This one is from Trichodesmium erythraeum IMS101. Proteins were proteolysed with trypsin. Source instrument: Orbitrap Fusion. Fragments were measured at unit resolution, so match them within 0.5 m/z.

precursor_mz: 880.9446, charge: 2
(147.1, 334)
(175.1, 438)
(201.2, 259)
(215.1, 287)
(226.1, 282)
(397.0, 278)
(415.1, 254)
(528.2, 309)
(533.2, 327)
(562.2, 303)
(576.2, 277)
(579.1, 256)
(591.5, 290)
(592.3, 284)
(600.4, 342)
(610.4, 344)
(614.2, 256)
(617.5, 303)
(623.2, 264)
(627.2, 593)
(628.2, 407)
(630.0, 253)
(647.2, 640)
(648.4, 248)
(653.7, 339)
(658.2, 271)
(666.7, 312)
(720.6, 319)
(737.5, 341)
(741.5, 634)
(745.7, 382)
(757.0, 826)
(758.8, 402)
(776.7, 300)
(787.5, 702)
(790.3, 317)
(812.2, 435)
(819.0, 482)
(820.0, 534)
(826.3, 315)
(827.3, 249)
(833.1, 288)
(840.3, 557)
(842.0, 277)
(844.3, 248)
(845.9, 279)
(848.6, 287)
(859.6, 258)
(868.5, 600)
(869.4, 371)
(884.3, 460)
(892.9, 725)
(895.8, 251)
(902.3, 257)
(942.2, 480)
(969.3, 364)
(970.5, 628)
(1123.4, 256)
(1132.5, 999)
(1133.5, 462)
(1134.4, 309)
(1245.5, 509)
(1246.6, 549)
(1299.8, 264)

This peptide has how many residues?
The peptide is 15 residues long.

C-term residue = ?
R, that is, arginine.

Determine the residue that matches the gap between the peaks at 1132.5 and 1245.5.
The gap is 113.0, which matches leucine or isoleucine (L/I), residue mass 113.1.

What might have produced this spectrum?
{"LEDGTIYTQLHDISR": "99%"}

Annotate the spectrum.
y1 at 175.1, a2 at 215.1, b4-H2O at 397.0, b4 at 415.1, y10^2 at 623.2, y5 at 627.2, y7 at 868.5, y7 isotope at 869.4, y8 at 969.3, y9 at 1132.5, y9 isotope at 1133.5, y10 at 1245.5

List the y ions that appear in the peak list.
y1, y5, y7, y8, y9 and y10.

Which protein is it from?
Acireductone dioxygenase (mtnD, Q111G3), residues 6 to 20.

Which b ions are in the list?
b4.